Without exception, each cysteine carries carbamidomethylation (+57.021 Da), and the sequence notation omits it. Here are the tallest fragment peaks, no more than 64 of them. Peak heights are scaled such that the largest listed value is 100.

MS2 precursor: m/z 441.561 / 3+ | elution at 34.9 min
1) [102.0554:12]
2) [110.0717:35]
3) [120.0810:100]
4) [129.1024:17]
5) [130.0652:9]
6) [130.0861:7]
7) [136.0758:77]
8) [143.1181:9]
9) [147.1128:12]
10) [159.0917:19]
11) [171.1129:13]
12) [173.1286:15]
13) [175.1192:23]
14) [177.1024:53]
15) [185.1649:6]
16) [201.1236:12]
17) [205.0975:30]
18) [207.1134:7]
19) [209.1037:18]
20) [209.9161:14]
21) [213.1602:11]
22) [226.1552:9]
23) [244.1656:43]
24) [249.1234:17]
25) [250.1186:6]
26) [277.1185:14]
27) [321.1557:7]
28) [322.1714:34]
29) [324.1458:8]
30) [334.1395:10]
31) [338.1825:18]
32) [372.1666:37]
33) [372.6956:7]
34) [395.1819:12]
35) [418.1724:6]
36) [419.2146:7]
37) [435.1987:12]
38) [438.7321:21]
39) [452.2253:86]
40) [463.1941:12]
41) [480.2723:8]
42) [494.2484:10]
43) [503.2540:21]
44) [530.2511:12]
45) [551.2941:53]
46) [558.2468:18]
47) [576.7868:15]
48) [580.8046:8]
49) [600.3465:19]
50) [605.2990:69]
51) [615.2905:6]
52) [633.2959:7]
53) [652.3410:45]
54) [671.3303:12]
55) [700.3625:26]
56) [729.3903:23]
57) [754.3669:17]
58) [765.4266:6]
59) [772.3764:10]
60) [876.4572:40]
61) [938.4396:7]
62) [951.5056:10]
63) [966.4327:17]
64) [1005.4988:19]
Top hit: YAHWITVNYR, probability 0.99
Elemental formula: C63H87N17O15
Calculated monoisotopic mass: 1321.6568 Da
Intensity explained: 38%
Bond coverage: 7 of 9
Protein's organism: Cupriavidus necator
Cleavage: one end was not made by the enzyme
Order taken from the database: Y1-H3
Marked peaks: imm H (110.07), imm Y (136.08), imm W (159.09), y1 (175.12), a2 (207.11), y2-NH3 (321.16), y2 (338.18), b3 (372.17), internal-AHW (395.18), y3-NH3 (435.20), y3 (452.23), a4 (530.25), y4 (551.29), b4 (558.25), y5 (652.34), b5 (671.33), b6-H2O (754.37), y6 (765.43), b6 (772.38), y7 (951.51)

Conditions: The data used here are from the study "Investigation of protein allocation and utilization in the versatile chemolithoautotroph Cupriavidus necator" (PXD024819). Source species: Cupriavidus necator H16. The proteins had been digested by trypsin. The fragmentation method was HCD, and the measurements were made on Q Exactive HF.